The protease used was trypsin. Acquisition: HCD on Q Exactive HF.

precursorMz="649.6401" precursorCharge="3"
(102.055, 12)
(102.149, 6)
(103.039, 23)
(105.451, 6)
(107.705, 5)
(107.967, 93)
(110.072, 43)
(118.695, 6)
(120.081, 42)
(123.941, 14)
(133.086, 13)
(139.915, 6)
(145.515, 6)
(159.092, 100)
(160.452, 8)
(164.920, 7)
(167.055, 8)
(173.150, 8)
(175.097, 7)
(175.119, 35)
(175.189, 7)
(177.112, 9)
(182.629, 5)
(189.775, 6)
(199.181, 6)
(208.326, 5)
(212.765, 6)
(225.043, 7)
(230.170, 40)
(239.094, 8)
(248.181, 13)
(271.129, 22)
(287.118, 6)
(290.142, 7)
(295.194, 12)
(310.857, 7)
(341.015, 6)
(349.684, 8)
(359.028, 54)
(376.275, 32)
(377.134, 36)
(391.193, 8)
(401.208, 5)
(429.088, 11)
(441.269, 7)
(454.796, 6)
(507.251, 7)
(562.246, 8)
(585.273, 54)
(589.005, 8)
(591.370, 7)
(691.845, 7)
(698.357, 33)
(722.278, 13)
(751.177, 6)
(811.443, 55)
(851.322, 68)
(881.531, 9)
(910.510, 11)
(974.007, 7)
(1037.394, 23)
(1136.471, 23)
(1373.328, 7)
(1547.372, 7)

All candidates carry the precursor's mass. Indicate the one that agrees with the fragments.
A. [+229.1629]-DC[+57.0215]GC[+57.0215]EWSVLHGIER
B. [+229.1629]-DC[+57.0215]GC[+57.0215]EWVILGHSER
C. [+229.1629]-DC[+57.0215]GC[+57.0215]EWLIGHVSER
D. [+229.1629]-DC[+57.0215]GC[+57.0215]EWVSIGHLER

Option B, [+229.1629]-DC[+57.0215]GC[+57.0215]EWVILGHSER.

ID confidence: 0.99
Annotated peaks: immonium W 159.092, b5 851.322, y7 811.443, y5 585.273, immonium H 110.072, whole tag 230.170, y1 175.119, y6 698.357, b7 1136.471, b6 1037.394, b4 722.278, immonium E 102.055, y8 910.510, b3 562.246, y6++ 349.684, y3 391.193